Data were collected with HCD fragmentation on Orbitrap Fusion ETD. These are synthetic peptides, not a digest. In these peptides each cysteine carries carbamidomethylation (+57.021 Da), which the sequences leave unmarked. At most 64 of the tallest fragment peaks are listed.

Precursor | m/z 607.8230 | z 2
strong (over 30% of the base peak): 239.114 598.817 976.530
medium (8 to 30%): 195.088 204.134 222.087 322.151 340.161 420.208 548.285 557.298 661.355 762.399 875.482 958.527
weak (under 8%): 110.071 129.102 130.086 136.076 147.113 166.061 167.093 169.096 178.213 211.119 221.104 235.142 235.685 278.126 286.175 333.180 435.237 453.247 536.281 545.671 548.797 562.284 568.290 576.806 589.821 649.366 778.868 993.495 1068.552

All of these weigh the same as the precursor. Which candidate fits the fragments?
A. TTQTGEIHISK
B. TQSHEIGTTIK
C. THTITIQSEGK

C, sequence THTITIQSEGK.

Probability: 99%
Fragment ions:
147.113 y1
204.134 y2
333.180 y3
420.208 y4
661.355 y6
762.399 y7
875.482 y8
976.530 y9
557.298 y10^2
239.114 b2
340.161 b3
453.247 b4
129.102 y1-H2O
130.086 y1-NH3
958.527 y9-H2O
221.104 b2-H2O
322.151 b3-H2O
435.237 b4-H2O
536.281 b5-H2O
649.366 b6-H2O
993.495 b9-H2O
211.119 a2
598.817 p-H2O^2
110.071 Imm-H